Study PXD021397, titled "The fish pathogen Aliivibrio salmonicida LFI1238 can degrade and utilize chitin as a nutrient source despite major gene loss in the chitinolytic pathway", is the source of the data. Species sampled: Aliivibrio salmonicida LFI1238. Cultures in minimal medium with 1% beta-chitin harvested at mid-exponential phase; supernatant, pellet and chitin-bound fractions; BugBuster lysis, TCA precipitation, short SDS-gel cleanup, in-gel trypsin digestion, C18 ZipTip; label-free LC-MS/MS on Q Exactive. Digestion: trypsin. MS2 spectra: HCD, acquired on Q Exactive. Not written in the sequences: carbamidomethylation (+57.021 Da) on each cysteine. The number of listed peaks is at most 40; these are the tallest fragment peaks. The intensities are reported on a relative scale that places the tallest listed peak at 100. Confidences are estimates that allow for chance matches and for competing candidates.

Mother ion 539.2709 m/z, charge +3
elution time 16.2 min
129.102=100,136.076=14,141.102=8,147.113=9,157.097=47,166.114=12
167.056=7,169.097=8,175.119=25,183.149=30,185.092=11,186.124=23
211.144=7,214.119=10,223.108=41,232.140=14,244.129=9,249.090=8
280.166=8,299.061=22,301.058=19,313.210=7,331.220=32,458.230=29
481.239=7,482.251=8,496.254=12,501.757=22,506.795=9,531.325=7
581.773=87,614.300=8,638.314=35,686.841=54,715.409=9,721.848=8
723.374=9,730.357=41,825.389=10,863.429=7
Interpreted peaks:
175.119  y1 +R
331.220  y2 +R
166.114  y2 2+
501.757  y9 2+
581.773  y10 2+ +C
638.314  y11 2+ +I
686.841  y12 2+ +P
458.230  y12 3+
730.357  y13 2+ +S
157.097  b2 +GV
244.129  b3 +S
614.300  b6 +PIC
313.210  y2-H2O
721.848  y13-NH3 2+
129.102  a2
183.149  internal PI-CO
185.092  internal SP
211.144  internal PI
Shortlist:
#1 GVSPICGNSIGQDRR (confidence 99%)
Mods: only the fixed ones; Elemental formula: C64H110N24O23S; Calculated mass: 1614.7896 Da; Precursor mass error: +0.8 ppm; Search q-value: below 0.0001; Source protein: Oligoribonuclease (orn, B6EMR3); Location: 100-114; Taxon: Aliivibrio salmonicida; Observed mass: 1614.791 Da; Residues whose order the peaks leave open: G1-V2, G7-D13